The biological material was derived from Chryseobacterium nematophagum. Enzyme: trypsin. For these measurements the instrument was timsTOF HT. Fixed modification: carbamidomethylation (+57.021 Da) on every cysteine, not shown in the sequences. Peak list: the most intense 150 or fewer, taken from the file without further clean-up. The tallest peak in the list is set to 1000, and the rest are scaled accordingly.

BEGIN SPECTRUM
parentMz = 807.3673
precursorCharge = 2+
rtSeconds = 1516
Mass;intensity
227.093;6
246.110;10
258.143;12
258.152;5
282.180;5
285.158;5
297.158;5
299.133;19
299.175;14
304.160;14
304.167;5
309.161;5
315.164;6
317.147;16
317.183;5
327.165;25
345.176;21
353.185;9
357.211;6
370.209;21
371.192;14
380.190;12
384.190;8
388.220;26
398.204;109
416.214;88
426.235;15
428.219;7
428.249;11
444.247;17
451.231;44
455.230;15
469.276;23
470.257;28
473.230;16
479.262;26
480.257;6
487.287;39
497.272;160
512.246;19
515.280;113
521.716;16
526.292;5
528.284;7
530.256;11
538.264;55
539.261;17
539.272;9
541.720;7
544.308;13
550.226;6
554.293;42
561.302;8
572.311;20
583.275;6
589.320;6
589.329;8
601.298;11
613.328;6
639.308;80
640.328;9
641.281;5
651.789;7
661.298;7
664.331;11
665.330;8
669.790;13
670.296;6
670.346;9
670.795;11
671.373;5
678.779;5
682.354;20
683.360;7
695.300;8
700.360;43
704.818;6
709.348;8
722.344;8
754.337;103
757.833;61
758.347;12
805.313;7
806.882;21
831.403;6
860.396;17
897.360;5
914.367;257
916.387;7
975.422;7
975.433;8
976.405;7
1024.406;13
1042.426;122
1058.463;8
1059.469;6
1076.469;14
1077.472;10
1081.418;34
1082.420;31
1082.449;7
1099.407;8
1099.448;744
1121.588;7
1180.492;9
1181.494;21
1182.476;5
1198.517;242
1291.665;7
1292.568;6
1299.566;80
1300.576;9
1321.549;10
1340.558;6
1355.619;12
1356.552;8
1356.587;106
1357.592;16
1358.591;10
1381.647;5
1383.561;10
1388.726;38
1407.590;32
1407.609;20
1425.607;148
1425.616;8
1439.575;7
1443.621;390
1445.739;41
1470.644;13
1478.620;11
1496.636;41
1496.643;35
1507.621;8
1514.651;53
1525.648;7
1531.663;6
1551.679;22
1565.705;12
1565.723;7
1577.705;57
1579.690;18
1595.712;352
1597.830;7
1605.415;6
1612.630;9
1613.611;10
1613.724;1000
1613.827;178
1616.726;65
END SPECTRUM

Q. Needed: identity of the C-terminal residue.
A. Residue: arginine (R).

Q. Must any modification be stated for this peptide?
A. No, there is none to report.

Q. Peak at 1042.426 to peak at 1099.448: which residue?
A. With a residue mass of 57.021, glycine (G) matches the gap of 57.022.

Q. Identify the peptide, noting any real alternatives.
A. VASGTVGQCDTSFER
ID confidence: 99%

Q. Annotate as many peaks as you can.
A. 246.11 int SGT; 258.14 b3; 285.16 int VGQ; 297.16 b4-H2O; 304.16 y2; 315.16 b4; 317.15 int ASGT; 345.18 int SGTV; 388.22 a5; 398.20 b5-H2O; 416.21 b5; 451.23 y3; 487.29 a6; 497.27 b6-H2O; 515.28 b6; 521.72 y8++; 538.26 y4; 539.27 y4 13C; 541.72 y9-NH3++; 544.31 a7; 550.23 y9++; 554.29 b7-H2O; 572.31 b7; 639.31 y5; 641.28 y11-H2O++; 669.79 y12-H2O++; 670.30 y12-H2O++ 13C; 682.35 b8-H2O; 683.36 b8-H2O 13C; 700.36 b8; 754.34 y6; 757.83 y14++; 860.40 b9; 914.37 y7; 975.42 b10; 1024.41 y8-H2O; 1042.43 y8; 1058.46 b11-H2O; 1059.47 b11-H2O 13C; 1076.47 b11; 1077.47 b11 13C; 1099.45 y9; 1180.49 y10-H2O; 1181.49 y10-NH3; 1198.52 y10; 1292.57 b13-H2O; 1299.57 y11; 1300.58 y11 13C; 1356.59 y12; 1357.59 y12 13C; 1358.59 y12 13C2; 1425.61 y13-H2O; 1443.62 y13; 1496.64 y14-H2O; 1514.65 y14; 1613.72 prec